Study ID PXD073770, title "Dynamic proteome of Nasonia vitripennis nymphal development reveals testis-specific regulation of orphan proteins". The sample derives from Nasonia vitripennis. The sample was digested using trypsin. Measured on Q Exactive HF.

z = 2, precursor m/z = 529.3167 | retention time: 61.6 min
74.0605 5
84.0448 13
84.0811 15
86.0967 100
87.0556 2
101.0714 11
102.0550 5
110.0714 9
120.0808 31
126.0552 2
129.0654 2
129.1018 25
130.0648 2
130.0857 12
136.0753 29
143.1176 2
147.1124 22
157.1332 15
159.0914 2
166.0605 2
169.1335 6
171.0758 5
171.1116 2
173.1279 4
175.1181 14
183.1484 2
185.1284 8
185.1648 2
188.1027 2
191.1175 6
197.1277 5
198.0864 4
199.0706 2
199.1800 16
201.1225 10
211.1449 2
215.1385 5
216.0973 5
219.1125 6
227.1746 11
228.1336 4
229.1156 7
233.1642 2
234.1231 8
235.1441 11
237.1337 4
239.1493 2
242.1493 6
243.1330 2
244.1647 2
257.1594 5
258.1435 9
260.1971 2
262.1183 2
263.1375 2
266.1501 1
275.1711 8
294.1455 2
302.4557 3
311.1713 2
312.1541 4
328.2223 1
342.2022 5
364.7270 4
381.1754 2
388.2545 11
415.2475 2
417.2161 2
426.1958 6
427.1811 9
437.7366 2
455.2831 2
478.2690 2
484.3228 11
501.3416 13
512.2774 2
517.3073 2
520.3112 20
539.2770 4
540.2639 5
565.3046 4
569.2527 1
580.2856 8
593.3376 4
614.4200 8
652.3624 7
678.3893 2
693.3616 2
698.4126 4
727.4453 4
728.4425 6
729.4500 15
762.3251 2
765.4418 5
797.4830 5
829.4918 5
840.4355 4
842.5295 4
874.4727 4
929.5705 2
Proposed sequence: QSLDILLQK
How sure: confident
Modified residues: none
Calculated monoisotopic mass: 1056.6179 Da
Error: +0.9 ppm
Explained intensity: 57%
Backbone bonds with an ion: 8 of 8
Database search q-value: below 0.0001
Species: Nasonia vitripennis
Fragment annotation: y1 (147.11); y2 (275.17); y3 (388.25); y4 (501.34); y5 (614.42); y6 (729.45); y7 (842.53); y8 (929.57); b2 (216.10); y1-H2O (129.10); y1-NH3 (130.09); y2-H2O (257.16); y2-NH3 (258.14); b2-H2O (198.09); b2-NH3 (199.07); b3-H2O (311.17); b3-NH3 (312.15); b4-H2O (426.20); b4-NH3 (427.18); b5-H2O (539.28); b5-NH3 (540.26); b6-H2O (652.36); b7-H2O (765.44); a1 (101.07); a2 (188.10); precursor-H2O(2+) (520.31); internal SL-CO (173.13); internal IL-CO (199.18); internal SL (201.12); internal IL (227.17); internal LD (229.12); internal LQ (242.15); internal LDI (342.20); internal LDIL (455.28); imm Q-NH3 (84.04); imm K-NH3 (84.08); imm L/I (86.10)